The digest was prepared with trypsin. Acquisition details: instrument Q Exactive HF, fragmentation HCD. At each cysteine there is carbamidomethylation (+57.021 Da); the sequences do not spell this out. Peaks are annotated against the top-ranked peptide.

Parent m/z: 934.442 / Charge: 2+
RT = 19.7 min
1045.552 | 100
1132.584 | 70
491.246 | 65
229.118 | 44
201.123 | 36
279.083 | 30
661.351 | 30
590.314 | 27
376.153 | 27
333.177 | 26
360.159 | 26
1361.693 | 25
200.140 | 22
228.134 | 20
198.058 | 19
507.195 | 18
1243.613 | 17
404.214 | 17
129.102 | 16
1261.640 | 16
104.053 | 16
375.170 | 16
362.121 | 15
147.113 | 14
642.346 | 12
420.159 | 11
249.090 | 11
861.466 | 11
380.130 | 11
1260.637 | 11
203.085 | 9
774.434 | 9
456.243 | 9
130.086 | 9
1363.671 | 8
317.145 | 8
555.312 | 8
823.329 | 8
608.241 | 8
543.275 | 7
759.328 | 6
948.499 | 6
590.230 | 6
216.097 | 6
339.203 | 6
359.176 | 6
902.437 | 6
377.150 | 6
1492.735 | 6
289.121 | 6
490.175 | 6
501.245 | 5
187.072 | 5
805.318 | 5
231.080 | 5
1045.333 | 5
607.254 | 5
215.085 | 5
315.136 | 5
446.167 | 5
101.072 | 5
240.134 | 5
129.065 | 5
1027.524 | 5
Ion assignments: [(147.113, "y1"), (333.177, "y3"), (404.214, "y4"), (491.246, "y5"), (590.314, "y6"), (661.351, "y7"), (774.434, "y8"), (861.466, "y9"), (948.499, "y10"), (1045.552, "y11"), (1132.584, "y12"), (1260.637, "y13"), (1361.693, "y14"), (1492.735, "y15"), (229.118, "b2"), (376.153, "b3"), (507.195, "b4"), (608.241, "b5"), (823.329, "b7"), (129.102, "y1-H2O"), (130.086, "y1-NH3"), (1243.613, "y13-NH3"), (590.230, "b5-H2O"), (805.318, "b7-H2O"), (201.123, "a2"), (902.437, "parent-CH4SO++"), (129.065, "internal-AG"), (187.072, "internal-GE"), (216.097, "internal-QS"), (279.083, "internal-M[Oxidation]M"), (317.145, "internal-TQS"), (362.121, "internal-M[Oxidation]MT-H2O"), (380.130, "internal-M[Oxidation]MT"), (456.243, "internal-PSSLA"), (555.312, "internal-PSSLAV"), (101.072, "imm. Q"), (104.053, "imm. M"), (1261.640, "y13 isotope")]
Candidates, best first:
#1 N[Deamidated]IM[Oxidation]MTQSPSSLAVSAGEK (prob. 80%)
#2 N[Deamidated]IMM[Oxidation]TQSPSSLAVSAGEK (prob. 15%)
Same sequence; the site is what is uncertain.
Precursor neutral mass: 1866.869 Da